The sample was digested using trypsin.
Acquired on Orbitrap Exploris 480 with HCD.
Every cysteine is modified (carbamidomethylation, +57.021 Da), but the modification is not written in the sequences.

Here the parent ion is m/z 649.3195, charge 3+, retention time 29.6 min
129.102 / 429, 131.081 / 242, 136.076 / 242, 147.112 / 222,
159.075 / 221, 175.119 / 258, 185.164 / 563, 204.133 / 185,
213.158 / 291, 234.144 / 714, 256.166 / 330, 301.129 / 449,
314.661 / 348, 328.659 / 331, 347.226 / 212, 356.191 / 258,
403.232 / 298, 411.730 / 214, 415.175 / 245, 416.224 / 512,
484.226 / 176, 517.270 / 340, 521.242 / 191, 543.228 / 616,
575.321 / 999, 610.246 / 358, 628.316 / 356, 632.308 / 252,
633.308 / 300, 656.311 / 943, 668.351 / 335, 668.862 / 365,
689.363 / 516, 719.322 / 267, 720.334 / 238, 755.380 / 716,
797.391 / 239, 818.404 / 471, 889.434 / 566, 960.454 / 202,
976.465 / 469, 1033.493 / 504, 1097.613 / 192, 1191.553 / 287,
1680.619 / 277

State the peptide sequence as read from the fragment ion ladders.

Precursor m/z = 649.3195, charge = 3+, neutral mass = 1944.937 Da.

Beginning at water plus a proton (19.018), read the y ions from the C-terminus:
y1 147.112: +128.094 = K
y2 234.144: +87.032 = S
y3 347.226: +113.082 = L/I
y5 575.321: +228.095 = maybe D + L/I, or E + V, or M + P, or N + N; order not shown
y6 689.363: +114.042 = N
y7 818.404: +129.041 = E
y8 889.434: +71.030 = A
y9 976.465: +87.031 = S
y10 1033.493: +57.028 = G
y12 1191.553: +158.060 = maybe A + S, or G + T; order not shown
Final y -> MH+: 754.39 = an unread stretch

b-ion series, N-terminus onward, starting at 1.007 (a proton):
b2 301.129: +300.122 = maybe H + Y, or N + W; order not shown
b3 415.175: +114.046 = N
b4 543.228: +128.053 = Q
b5 656.311: +113.083 = L/I
b6 755.380: +99.069 = V

Putting the steps together: <gap 300.122>NQLV<gap 158.060>GSAEN<gap 228.095>LSK. This is not a full sequence. Any L could be I.

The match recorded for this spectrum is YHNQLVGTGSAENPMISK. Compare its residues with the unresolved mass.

The gap of 300.122 is YH, calculated 300.122.
The gap of 158.060 is GT, calculated 158.069.
The gap of 228.095 is PM, calculated 228.093.
Peptide mass: 1944.936 Da (calculated).

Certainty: firm
Labelled peaks: 147.112 -> y1; 234.144 -> y2; 347.226 -> y3; 575.321 -> y5; 689.363 -> y6; 818.404 -> y7; 889.434 -> y8; 976.465 -> y9; 1033.493 -> y10; 1191.553 -> y12; 301.129 -> b2; 415.175 -> b3; 543.228 -> b4; 656.311 -> b5; 328.659 -> b5++; 755.380 -> b6; 129.102 -> y1-H2O; 628.316 -> a5; 131.081 -> int(GT-CO); 159.075 -> int(GT); 185.164 -> int(LV-CO); 213.158 -> int(LV); 356.191 -> int(NQL); 136.076 -> imm(Y)